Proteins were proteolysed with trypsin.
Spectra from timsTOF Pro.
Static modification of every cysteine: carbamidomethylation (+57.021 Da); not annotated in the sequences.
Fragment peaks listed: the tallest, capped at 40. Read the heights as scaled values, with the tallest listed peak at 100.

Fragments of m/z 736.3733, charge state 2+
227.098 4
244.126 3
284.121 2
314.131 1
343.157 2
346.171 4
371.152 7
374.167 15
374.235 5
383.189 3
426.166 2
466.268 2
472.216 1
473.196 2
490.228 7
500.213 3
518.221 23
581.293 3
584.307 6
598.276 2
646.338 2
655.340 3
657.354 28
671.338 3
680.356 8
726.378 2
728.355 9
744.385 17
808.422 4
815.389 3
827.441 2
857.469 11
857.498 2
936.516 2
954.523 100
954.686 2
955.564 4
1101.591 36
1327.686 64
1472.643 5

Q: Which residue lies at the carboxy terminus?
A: The residue is lysine (K).

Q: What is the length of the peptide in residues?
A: The peptide has 14 residues.

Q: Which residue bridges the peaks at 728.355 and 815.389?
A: Between the peaks lies a gap of 87.034, matching serine (S), for which the residue mass is 87.032.

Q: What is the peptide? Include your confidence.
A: GSPEFPLSPADVQK
P(correct): 99%

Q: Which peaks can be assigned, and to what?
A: 954.523: y9, 1327.686: y12, 1101.591: y10, 657.354: y6, 518.221: b5, 744.385: y7, 374.167: internal-PEF, 857.469: y8, 728.355: b7, 490.228: a5, 371.152: b4, 584.307: internal-PEFPL, 374.235: y3, 655.340: y12-H2O 2+, 671.338: internal-PEFPLS, 581.293: internal-PLSPAD, 815.389: b8, 500.213: b5-H2O, 383.189: internal-PADV, 343.157: a4, 726.378: y7-H2O, 936.516: y9-H2O, 284.121: internal-PAD, 314.131: internal-SPE

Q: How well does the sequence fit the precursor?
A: Error in ppm: -2.3 (calculated m/z 736.3750).

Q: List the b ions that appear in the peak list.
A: b4, b5, b7 and b8.

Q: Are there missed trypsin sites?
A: Missed sites: 0.